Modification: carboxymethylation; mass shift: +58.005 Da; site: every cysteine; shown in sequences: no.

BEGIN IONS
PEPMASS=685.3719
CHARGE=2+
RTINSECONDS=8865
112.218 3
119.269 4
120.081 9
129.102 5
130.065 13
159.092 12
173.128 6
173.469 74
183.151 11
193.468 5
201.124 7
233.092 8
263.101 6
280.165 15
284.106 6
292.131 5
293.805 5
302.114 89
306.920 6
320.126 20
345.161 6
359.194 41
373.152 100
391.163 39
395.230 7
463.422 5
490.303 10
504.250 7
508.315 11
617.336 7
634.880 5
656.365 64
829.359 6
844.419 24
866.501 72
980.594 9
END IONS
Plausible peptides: {"[Formyl]-FGSAIPIPSLPDK": "high, 85%"}
Formula: C64H100N14O19 | Precursor neutral mass: 1368.729 Da
Peak labels:
- imm F, 120.081
- y1-H2O, 129.102
- SL-CO internal, 173.128
- SL internal, 201.124
- b2, 233.092
- a3, 292.131
- b3-H2O, 302.114
- b3, 320.126
- y3, 359.194
- b4-H2O, 373.152
- b4, 391.163
- PIPS internal, 395.230
- b5, 504.250
- PIPSL internal, 508.315
- y6, 656.365
- y8, 866.501

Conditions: The sample was taken from Homo sapiens. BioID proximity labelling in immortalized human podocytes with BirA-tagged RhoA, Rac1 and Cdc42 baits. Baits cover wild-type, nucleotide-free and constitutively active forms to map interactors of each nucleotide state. Proteolysis: trypsin. These spectra were measured on Orbitrap Fusion.